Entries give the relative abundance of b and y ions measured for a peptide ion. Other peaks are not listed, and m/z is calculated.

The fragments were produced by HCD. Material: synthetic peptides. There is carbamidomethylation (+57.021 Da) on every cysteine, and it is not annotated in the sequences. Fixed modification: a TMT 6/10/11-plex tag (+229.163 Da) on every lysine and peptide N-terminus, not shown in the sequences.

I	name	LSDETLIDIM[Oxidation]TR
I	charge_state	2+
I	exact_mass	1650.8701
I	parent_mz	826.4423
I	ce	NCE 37
175.119 : 44 = y1
276.167 : 21 = y2
343.254 : 47 = b1
423.202 : 1 = y3
430.286 : 16 = b2
536.286 : 32 = y4
545.313 : 81 = b3
554.289 : 1 = y9++
651.313 : 3 = y5
674.356 : 31 = b4
764.397 : 3 = y6
775.404 : 53 = b5
877.481 : 1 = y7
888.488 : 57 = b6
978.529 : 1 = y8
1001.572 : 28 = b7
1107.571 : 4 = y9
1116.599 : 100 = b8
1229.683 : 10 = b9
1309.630 : 4 = y11
1477.766 : 3 = b11

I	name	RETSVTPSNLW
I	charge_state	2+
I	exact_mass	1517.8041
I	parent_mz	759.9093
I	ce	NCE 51
205.097 : 67 = y1
318.181 : 10 = y2
386.271 : 81 = b1
401.735 : 22 = b5++
452.258 : 19 = b6++
500.785 : 7 = b7++
515.314 : 24 = b2
616.362 : 28 = b3
703.394 : 100 = b4
802.462 : 38 = b5
903.510 : 19 = b6
1201.637 : 7 = b9

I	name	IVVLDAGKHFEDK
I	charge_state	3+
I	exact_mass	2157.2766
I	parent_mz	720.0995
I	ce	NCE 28
343.254 : 25 = b1
376.276 : 40 = y1
442.323 : 15 = b2
491.303 : 10 = y2
541.391 : 10 = b3
620.345 : 10 = y3
627.913 : 20 = b8++
654.475 : 5 = b4
659.880 : 5 = y7++
695.398 : 100 = y8++
696.442 : 25 = b9++
752.912 : 10 = y9++
767.414 : 10 = y4
769.502 : 45 = b5
769.977 : 5 = b10++
809.454 : 15 = y10++
834.498 : 10 = b11++
858.988 : 15 = y11++
892.011 : 30 = b12++
904.473 : 10 = y5
908.522 : 30 = y12++

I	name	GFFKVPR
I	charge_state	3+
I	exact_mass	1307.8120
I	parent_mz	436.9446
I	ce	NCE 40
175.119 : 39 = y1
272.172 : 34 = y2
287.192 : 13 = b1
364.753 : 4 = y4++
371.240 : 8 = y3
434.260 : 42 = b2
438.287 : 6 = y5++
469.797 : 100 = b4++
511.821 : 6 = y6++
519.331 : 20 = b5++
581.328 : 19 = b3
875.566 : 2 = y5

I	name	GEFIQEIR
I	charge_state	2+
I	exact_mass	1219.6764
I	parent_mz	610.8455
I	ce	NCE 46
175.119 : 88 = y1
287.192 : 15 = b1
288.203 : 57 = y2
416.234 : 91 = b2
417.246 : 16 = y3
545.304 : 3 = y4
563.303 : 100 = b3
658.388 : 4 = y5
676.387 : 31 = b4
804.445 : 14 = b5
805.457 : 11 = y6
933.488 : 2 = b6
934.499 : 3 = y7

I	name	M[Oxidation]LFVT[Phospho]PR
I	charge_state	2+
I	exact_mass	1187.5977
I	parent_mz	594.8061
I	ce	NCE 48
175.119 : 70 = y1
272.172 : 100 = y2
377.206 : 9 = b1
490.290 : 6 = b2
637.358 : 4 = b3

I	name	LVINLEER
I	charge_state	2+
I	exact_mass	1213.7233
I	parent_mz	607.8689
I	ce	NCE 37
175.119 : 79 = y1
304.162 : 100 = y2
343.254 : 60 = b1
433.204 : 5 = y3
442.323 : 59 = b2
546.288 : 6 = y4
555.407 : 37 = b3
660.331 : 15 = y5
669.450 : 75 = b4
773.415 : 27 = y6
782.534 : 35 = b5
872.484 : 50 = y7
911.576 : 51 = b6
1040.619 : 18 = b7

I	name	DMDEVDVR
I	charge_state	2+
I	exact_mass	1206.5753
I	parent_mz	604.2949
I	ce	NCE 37
175.119 : 17 = y1
274.187 : 100 = y2
345.197 : 8 = b1
476.238 : 3 = b2
488.283 : 2 = y4
591.265 : 18 = b3
617.325 : 6 = y5
720.307 : 17 = b4
819.376 : 6 = b5
863.393 : 6 = y7
934.403 : 51 = b6
1033.471 : 2 = b7

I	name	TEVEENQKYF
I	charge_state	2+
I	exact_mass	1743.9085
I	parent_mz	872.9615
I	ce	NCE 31
331.218 : 31 = b1
460.260 : 70 = b2
559.329 : 39 = b3
686.407 : 34 = y3
688.371 : 48 = b4
708.890 : 100 = b8++
790.422 : 85 = b9++
814.466 : 19 = y4
817.414 : 43 = b5
928.509 : 42 = y5
931.457 : 34 = b6
1057.552 : 32 = y6
1059.516 : 35 = b7
1186.594 : 37 = y7
1285.663 : 32 = y8
1414.705 : 23 = y9

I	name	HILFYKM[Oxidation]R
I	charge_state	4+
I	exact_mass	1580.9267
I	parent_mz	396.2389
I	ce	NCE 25
175.119 : 11 = y1
184.118 : 9 = b1++
240.660 : 10 = b2++
297.202 : 10 = b3++
330.520 : 1 = y5+++
340.210 : 3 = y3++
367.229 : 97 = b1
370.736 : 2 = b4++
405.909 : 1 = y7+++
420.934 : 2 = b6+++
421.741 : 21 = y4++
480.313 : 54 = b2
495.276 : 100 = y5++
551.818 : 50 = y6++
593.397 : 8 = b3
608.360 : 3 = y7++
740.466 : 1 = b4